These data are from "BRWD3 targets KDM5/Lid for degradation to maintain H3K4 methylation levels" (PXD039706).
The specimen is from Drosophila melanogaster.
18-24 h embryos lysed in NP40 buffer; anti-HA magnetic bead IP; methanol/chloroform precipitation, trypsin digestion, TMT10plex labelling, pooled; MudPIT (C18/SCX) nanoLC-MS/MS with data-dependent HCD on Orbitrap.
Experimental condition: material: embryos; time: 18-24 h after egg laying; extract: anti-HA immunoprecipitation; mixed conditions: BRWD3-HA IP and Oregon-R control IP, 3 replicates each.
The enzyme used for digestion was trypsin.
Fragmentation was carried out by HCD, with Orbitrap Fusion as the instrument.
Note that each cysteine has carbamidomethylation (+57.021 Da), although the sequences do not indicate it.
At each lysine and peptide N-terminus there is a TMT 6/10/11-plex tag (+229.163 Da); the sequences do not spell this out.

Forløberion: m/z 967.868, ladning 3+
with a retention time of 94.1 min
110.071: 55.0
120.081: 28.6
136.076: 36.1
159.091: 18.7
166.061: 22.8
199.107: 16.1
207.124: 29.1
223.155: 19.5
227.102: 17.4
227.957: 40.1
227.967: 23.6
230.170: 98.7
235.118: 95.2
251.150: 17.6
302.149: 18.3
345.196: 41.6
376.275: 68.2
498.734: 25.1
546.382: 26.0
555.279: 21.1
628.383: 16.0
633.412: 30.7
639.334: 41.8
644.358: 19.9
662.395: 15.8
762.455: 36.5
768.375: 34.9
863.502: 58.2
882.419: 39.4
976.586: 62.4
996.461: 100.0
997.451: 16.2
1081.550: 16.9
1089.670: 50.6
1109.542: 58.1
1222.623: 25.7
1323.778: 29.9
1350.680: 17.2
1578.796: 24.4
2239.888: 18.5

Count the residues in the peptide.
21 residues.

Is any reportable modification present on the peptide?
No modification to report.

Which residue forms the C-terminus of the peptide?
Lysine (K).

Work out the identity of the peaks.
y1 at 376.275 | y3 at 546.382 | y4 at 633.412 | y5 at 762.455 | y6 at 863.502 | y7 at 976.586 | y8 at 1089.670 | y10 at 1323.778 | y10++ at 662.395 | b1 at 345.196 | b3 at 639.334 | b4 at 768.375 | b5 at 882.419 | b6 at 996.461 | b7 at 1109.542 | b8 at 1222.623 | b9 at 1350.680 | b11 at 1578.796 | a7 at 1081.550 | int(PH-CO) at 207.124 | int(HL-CO) at 223.155 | int(PH) at 235.118 | int(HL) at 251.150 | imm(H) at 110.071 | imm(F) at 120.081 | cleaved tag at 230.170

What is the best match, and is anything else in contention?
DFFENNILQLDPHLLTESGIK (99%)

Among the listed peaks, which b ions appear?
b1, b3, b4, b5, b6, b7, b8, b9 and b11.

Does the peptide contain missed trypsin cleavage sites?
There are none.

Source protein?
Probable ubiquitin carboxyl-terminal hydrolase FAF (faf, P55824), residues 794 to 814.